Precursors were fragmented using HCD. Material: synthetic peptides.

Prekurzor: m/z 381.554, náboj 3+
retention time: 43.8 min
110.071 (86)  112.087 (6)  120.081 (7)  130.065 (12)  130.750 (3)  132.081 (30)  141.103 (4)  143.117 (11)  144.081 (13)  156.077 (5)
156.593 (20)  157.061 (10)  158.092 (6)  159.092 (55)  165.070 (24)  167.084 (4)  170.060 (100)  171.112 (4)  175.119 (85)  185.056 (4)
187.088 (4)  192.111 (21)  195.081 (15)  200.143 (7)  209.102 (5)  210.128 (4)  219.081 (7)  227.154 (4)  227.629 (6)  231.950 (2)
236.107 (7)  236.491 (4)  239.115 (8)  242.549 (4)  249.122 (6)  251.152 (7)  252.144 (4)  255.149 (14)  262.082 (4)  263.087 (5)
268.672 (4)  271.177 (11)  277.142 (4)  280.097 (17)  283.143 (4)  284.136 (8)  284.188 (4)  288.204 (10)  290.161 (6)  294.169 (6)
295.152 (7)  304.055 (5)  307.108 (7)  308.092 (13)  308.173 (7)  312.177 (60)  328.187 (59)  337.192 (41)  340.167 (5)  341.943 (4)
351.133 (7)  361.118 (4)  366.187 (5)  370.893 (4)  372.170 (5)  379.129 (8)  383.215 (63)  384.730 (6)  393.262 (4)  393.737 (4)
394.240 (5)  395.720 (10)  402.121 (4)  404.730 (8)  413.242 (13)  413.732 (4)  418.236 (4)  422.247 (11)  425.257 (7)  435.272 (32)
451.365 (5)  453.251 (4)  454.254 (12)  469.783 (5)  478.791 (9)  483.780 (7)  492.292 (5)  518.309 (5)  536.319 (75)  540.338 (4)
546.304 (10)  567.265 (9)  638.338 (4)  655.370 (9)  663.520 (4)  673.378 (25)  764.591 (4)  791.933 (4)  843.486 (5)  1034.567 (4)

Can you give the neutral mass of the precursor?
Mass (neutral) 1141.640 Da, computed as (m/z − 1.00728) × 3.

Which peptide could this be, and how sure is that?
WLGLHTFIR (confidence 99%)

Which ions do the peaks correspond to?
  110.071 imm. H
  175.119 y1
  536.319 y4
  328.187 y5-18^2
  159.092 imm. W
  337.192 y5^2
  435.272 y3
  673.378 y5
  413.242 y7-18^2
  143.117 LG-28 internal
  271.177 y2-17
  422.247 y7^2
  288.204 y2
  655.370 y5-18
  478.791 y8^2
  239.115 HT internal
  251.152 LH internal
  120.081 imm. F
  308.173 GLH internal
  158.092 y1-17
  384.730 y6-18^2
  112.087 imm. R-17
  249.122 TF internal
  518.309 y4-18
  843.486 y7
  469.783 y8-18^2
  171.112 LG internal
  393.737 y6^2
  413.732 y7-17^2

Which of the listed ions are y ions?
y1, y2, y3, y4, y5, y6, y7 and y8.

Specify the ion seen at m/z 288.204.
Peak at m/z 288.204, assigned y2: the last 2 residues (IR), charge 1+.